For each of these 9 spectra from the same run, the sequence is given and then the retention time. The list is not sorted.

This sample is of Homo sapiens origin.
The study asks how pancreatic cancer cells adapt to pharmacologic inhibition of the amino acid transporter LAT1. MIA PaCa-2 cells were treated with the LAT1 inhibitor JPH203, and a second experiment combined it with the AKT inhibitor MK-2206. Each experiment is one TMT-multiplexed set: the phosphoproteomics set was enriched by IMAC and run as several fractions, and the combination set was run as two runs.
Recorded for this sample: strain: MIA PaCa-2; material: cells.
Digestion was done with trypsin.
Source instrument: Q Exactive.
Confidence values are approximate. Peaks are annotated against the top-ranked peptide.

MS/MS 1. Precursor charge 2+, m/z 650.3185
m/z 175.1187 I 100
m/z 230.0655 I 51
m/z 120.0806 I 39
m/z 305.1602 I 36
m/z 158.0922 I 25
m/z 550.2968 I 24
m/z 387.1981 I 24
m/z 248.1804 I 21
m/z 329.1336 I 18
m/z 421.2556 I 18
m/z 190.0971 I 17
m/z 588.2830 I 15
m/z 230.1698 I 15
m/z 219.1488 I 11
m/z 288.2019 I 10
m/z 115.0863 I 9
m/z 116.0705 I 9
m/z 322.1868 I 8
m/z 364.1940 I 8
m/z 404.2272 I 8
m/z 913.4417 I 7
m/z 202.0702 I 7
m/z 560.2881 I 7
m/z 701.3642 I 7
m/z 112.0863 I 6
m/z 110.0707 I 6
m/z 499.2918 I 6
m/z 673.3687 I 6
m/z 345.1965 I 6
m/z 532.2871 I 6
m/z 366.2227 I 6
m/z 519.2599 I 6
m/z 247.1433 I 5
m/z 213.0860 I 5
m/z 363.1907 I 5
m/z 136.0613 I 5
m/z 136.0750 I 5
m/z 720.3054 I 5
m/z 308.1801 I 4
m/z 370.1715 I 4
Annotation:
mz,ion
175.1187,y1 +R
387.1981,y3 +PD
345.1965,b1 +(tmt)-D
588.2830,b4 +GGE
701.3642,b5 +L
913.4417,b7 +PD
158.0922,y1-NH3
370.1715,y3-NH3
560.2881,a4
673.3687,a5
112.0863,imm(R-NH3)
230.1698,tag ion
Candidates, best first: {"(tmt)-DGGELPDPDR": "90%"}
RT: 62.0 min

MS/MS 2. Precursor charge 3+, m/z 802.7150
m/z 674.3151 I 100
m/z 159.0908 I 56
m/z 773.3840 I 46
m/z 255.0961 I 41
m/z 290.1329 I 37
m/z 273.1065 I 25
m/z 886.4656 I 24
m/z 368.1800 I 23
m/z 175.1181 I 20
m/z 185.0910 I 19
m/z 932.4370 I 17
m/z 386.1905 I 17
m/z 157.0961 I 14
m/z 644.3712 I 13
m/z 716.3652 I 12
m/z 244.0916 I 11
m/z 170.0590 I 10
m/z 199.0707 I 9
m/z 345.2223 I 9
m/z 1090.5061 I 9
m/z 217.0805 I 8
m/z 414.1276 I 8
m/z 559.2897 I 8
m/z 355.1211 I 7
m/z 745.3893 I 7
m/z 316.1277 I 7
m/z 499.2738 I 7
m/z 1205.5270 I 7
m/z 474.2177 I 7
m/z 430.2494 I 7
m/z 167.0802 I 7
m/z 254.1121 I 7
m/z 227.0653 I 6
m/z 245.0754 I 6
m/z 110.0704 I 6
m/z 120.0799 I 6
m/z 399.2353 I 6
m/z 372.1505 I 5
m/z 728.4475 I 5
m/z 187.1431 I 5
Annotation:
mz,ion
175.1181,y1 +R
345.2223,y3 +GL
716.3652,y6 +NQE
932.4370,y8 +SE
1090.5061,y10 +SA
1205.5270,y11 +D
430.2494,b2 +(tmt)-EA
559.2897,b3 +E
674.3151,b4 +D
773.3840,b5 +V
886.4656,b6 +I
745.3893,a5
199.0707,internal SE-H2O
217.0805,internal SE
227.0653,internal ED-H2O
244.0916,internal EN
245.0754,internal ED
316.1277,internal WE
372.1505,internal ENQ
399.2353,internal VIW
159.0908,imm(W)
Candidates, best first: {"(tmt)-EAEDVIWEDSASENQEGLR": "99%"}
RT: 104.4 min

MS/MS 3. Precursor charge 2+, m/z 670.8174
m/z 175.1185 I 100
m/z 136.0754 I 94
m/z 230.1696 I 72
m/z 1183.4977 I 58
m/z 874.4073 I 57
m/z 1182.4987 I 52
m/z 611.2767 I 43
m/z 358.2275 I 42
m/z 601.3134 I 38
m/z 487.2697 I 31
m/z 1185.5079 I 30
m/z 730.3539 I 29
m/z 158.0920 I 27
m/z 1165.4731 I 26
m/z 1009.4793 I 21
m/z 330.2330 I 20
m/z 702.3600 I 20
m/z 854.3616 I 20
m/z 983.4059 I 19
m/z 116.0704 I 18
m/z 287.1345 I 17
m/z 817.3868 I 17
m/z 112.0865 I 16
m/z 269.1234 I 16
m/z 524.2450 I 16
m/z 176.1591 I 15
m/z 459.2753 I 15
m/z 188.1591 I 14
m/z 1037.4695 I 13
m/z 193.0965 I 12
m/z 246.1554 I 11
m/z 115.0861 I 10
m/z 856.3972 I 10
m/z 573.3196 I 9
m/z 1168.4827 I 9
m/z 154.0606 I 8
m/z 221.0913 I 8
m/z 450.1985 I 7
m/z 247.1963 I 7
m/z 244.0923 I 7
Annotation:
mz,ion
175.1185,y1 +R
524.2450,y4 +GYE
611.2767,y5 +S
854.3616,y7 +NE
983.4059,y8 +E
358.2275,b1 +(tmt)-Q
487.2697,b2 +E
601.3134,b3 +N
730.3539,b4 +E
817.3868,b5 +S
874.4073,b6 +G
1037.4695,b7 +Y
158.0920,y1-NH3
287.1345,y2-NH3
450.1985,y3-NH3
856.3972,b6-H2O
330.2330,a1
459.2753,a2
573.3196,a3
702.3600,a4
1009.4793,a7
193.0965,internal GY-CO
221.0913,internal GY
244.0923,internal EN
112.0865,imm(R-NH3)
136.0754,imm(Y)
230.1696,tag ion
Candidates, best first: {"(tmt)-QENESGYER": "99%"}
RT: 40.0 min

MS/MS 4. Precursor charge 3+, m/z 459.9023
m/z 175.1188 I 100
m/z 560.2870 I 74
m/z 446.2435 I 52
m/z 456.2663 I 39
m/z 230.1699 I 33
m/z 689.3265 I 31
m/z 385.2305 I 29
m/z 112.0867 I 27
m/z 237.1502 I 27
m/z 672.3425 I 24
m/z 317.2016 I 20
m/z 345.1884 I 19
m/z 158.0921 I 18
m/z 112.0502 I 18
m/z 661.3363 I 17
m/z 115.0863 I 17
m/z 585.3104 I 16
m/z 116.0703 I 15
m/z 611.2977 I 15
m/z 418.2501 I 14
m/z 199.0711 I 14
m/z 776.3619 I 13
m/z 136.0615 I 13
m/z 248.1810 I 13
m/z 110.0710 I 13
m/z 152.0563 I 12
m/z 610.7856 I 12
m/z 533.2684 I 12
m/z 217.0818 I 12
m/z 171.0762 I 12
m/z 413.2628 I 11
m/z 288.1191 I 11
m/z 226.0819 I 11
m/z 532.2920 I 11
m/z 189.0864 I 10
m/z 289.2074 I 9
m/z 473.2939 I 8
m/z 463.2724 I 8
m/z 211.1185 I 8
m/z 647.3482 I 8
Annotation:
mz,ion
175.1188,y1 +R
473.2939,y4 +AAR
237.1502,y4^2
345.1884,y6^2 +SE
317.2016,b1 +(tmt)-S
446.2435,b2 +E
560.2870,b3 +N
689.3265,b4 +E
776.3619,b5 +S
158.0921,y1-NH3
385.2305,y3-NH3
456.2663,y4-NH3
585.3104,y5-NH3
672.3425,y6-NH3
289.2074,a1
418.2501,a2
532.2920,a3
661.3363,a4
189.0864,internal ES-CO
199.0711,internal ES-H2O
217.0818,internal ES
288.1191,internal SEA
112.0867,imm(R-NH3)
230.1699,tag ion
Candidates, best first: {"(tmt)-SENESEAARR": "99%"}
RT: 30.0 min

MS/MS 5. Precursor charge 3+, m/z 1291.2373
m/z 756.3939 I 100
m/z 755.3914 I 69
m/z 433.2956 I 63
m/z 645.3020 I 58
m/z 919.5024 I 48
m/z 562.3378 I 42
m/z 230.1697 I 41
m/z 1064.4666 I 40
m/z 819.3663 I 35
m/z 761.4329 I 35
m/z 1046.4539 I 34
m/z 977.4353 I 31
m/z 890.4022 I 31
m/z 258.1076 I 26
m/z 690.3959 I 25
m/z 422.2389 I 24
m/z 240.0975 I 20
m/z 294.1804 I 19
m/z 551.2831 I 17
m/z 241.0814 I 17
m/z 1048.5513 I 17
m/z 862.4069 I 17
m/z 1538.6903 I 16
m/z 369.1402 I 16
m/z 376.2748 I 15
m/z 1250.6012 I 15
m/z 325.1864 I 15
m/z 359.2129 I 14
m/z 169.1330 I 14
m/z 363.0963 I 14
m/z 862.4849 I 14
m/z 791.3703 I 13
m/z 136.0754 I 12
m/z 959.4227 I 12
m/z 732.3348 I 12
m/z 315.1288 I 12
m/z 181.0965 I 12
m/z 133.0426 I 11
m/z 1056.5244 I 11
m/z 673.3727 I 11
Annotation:
mz,ion
376.2748,y1 +K(tmt)
433.2956,y2 +G
562.3378,y3 +E
690.3959,y4 +Q
761.4329,y5 +A
862.4849,y6 +T
919.5024,y7 +G
1048.5513,y8 +E
1250.6012,y10 +SD
1538.6903,y13 +GAC(cam)
359.2129,b1 +(tmt)-E
645.3020,b5
732.3348,b6 +S
819.3663,b7 +S
890.4022,b8 +A
977.4353,b9 +S
1064.4666,b10 +S
673.3727,y4-NH3
959.4227,b9-H2O
1046.4539,b10-H2O
791.3703,a7
862.4069,a8
240.0975,internal EQ-H2O
258.1076,internal EQ
315.1288,internal EQG
363.0963,internal C(cam)SD
133.0426,imm(C(cam))
230.1697,tag ion
Candidates, best first: {"(tmt)-EGGGDSSASSPTEEEQEQGEIGAC(cam)SDEGTAQEGK(tmt)": "99%"}
RT: 75.3 min

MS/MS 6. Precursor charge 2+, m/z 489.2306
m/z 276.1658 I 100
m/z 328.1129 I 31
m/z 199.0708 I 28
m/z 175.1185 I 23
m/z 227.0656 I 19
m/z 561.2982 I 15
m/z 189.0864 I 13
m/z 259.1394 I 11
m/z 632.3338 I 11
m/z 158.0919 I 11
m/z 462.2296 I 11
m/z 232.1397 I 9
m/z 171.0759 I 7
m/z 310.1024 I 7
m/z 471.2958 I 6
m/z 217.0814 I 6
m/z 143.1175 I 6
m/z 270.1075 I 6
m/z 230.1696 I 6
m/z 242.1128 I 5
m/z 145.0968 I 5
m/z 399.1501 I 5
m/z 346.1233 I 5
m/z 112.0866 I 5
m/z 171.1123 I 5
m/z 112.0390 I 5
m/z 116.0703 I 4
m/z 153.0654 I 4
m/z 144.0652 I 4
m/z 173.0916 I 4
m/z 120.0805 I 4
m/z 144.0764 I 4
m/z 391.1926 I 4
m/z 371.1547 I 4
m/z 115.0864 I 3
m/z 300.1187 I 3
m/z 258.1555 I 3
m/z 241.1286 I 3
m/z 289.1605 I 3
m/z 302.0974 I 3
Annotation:
mz,ion
175.1185,y1 +R
276.1658,y2 +T
391.1926,y3 +D
462.2296,y4 +A
561.2982,y5 +V
632.3338,y6 +A
346.1233,b3 +(ac)-SDT
158.0919,y1-NH3
258.1555,y2-H2O
259.1394,y2-NH3
227.0656,b2-H2O
328.1129,b3-H2O
399.1501,b4-H2O
217.0814,a2
143.1175,internal AV-CO
145.0968,internal TA-CO
171.1123,internal AV
173.0916,internal TA
112.0866,imm(R-NH3)
Candidates, best first: {"(ac)-SDTAVADTR": "99%"}
RT: 41.7 min

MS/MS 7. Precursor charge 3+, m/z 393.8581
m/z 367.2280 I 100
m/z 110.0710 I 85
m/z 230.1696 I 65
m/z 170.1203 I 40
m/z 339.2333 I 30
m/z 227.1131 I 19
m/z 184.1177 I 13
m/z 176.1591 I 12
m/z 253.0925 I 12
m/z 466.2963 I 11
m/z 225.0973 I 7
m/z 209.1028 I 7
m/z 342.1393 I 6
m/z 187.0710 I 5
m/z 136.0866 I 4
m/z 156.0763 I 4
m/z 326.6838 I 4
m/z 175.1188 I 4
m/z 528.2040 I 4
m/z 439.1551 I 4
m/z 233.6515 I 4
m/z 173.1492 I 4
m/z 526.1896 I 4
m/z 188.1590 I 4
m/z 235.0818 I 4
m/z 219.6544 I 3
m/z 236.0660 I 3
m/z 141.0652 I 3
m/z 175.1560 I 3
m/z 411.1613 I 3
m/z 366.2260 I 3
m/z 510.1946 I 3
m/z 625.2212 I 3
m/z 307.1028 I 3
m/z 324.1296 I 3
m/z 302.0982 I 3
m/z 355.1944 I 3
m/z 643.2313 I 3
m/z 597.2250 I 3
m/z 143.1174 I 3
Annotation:
mz,ion
227.1131,y2 +HA
342.1393,y3 +D
528.2040,y5 +GE
643.2313,y6 +D
367.2280,b1 +(tmt)-H
184.1177,b1^2
466.2963,b2 +V
233.6515,b2^2
326.6838,b4^2 +AD
355.1944,b5^2 +G
209.1028,y2-H2O
324.1296,y3-H2O
510.1946,y5-H2O
625.2212,y6-H2O
339.2333,a1
187.0710,internal AD
225.0973,internal DH-CO
253.0925,internal DH
302.0982,internal DGE
439.1551,internal GEDH
110.0710,imm(H)
230.1696,tag ion
Candidates, best first: {"(tmt)-HVADGEDHA": "99%"}
RT: 32.2 min

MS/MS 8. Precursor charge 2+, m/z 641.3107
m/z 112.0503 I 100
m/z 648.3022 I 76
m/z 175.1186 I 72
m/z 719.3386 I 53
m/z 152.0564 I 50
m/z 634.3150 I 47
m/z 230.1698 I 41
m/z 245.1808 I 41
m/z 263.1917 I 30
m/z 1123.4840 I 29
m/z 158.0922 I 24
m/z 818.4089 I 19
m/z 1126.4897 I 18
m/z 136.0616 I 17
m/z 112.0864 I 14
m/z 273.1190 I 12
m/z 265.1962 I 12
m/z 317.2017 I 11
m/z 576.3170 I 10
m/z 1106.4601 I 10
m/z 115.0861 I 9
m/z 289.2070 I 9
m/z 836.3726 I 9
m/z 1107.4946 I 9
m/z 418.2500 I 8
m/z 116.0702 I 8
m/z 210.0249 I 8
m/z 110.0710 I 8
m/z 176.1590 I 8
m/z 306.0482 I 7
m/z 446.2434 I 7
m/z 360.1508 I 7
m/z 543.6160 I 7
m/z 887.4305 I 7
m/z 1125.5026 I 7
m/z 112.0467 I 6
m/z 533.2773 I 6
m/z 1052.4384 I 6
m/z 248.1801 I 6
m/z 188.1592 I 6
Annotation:
mz,ion
175.1186,y1 +R
634.3150,y6
836.3726,y8 +SD
317.2017,b1 +(tmt)-S
446.2434,b2 +E
533.2773,b3 +S
648.3022,b4 +D
719.3386,b5 +A
818.4089,b6 +V
1107.4946,b9 +SSD
158.0922,y1-NH3
273.1190,y2-NH3
360.1508,y3-NH3
887.4305,b7-H2O
289.2070,a1
418.2500,a2
112.0864,imm(R-NH3)
230.1698,tag ion
Candidates, best first: {"(tmt)-SESDAVSSDR": "99%"}
RT: 39.1 min

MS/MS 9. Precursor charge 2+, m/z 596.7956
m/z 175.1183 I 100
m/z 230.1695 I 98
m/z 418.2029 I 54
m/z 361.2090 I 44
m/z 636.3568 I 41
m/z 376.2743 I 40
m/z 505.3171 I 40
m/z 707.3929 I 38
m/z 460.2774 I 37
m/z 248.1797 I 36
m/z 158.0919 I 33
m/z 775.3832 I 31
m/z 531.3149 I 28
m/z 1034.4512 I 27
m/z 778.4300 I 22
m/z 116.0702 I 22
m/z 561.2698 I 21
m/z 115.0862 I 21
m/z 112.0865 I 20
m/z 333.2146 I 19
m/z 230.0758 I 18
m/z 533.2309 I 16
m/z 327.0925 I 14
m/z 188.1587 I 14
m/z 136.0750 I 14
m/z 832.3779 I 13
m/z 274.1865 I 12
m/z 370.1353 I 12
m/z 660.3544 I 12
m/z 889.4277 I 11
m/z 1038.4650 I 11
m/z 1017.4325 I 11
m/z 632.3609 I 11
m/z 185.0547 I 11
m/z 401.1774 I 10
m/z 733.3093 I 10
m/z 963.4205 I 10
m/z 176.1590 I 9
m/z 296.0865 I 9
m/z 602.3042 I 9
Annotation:
mz,ion
175.1183,y1 +R
418.2029,y3 +NE
533.2309,y4 +D
733.3093,y6 +AE
832.3779,y7 +V
361.2090,b1 +(tmt)-M
460.2774,b2 +V
531.3149,b3 +A
660.3544,b4 +E
775.3832,b5 +D
889.4277,b6 +N
158.0919,y1-NH3
401.1774,y3-NH3
333.2146,a1
632.3609,a4
230.0758,internal DN
112.0865,imm(R-NH3)
230.1695,tag ion
Candidates, best first: {"(tmt)-MVAEDNER": "99%"}
RT: 48.5 min